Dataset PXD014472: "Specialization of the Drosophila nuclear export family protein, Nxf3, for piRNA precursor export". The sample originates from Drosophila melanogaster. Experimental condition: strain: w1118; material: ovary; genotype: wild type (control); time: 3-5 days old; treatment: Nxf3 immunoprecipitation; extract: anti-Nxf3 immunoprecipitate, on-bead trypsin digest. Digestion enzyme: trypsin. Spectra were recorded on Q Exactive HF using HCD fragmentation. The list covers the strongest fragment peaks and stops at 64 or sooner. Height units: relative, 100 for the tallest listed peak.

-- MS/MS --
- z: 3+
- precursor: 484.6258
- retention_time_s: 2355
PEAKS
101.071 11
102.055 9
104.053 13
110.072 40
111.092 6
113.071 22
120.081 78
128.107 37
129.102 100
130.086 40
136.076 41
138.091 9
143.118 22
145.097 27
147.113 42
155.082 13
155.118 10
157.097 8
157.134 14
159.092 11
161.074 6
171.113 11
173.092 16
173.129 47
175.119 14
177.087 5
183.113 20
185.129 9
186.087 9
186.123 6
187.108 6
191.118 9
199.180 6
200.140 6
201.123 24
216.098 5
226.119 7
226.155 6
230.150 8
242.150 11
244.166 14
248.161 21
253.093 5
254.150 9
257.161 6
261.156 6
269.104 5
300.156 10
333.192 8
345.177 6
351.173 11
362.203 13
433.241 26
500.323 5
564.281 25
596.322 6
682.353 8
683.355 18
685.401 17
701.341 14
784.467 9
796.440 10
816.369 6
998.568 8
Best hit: VGIAIDVVGQAGKPK (99%)
Modifications: none | Backbone bonds with an ion: 7 of 14 | Organism: Drosophila melanogaster
Fragment matches: {"a2": 129.102, "y1": 147.113, "y1-NH3": 130.086, "y7": 685.401, "y2": 244.166, "immonium Q": 101.071, "y5-NH3(2+)": 242.150, "internal AID": 300.156, "y8": 784.467, "b2": 157.097, "y10": 998.568, "y2-H2O": 226.155, "internal AGK": 257.161, "y5": 500.323}